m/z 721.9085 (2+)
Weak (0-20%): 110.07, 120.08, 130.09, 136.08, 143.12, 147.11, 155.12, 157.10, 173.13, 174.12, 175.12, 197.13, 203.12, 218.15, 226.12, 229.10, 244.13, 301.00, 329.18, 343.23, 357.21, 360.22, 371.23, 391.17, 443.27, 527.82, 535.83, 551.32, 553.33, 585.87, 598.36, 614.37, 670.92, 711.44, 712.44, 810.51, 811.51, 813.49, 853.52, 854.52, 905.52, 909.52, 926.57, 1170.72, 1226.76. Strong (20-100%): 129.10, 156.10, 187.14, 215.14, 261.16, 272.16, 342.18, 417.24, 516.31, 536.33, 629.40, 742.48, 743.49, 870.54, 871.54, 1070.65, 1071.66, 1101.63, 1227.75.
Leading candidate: MPLPVVK(lac)GMGTLK (confidence 35%)
Measured neutral mass: 1441.802 Da
What each peak is:
- 129.10: y1-H2O
- 130.09: y1-NH3
- 147.11: y1
- 229.10: b2
- 342.18: b3
- 343.23: y3-H2O
- 551.32: y10++
- 905.52: y8
- 1101.63: y10

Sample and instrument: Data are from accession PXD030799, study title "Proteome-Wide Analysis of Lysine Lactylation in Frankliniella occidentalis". The biological material was derived from Frankliniella sp. BIOUG14947-G11. Conditions of this sample: material: whole insect; extract: anti-lactyllysine immunoaffinity enrichment. Protease used: trypsin. Data were collected with HCD fragmentation on Q Exactive HF.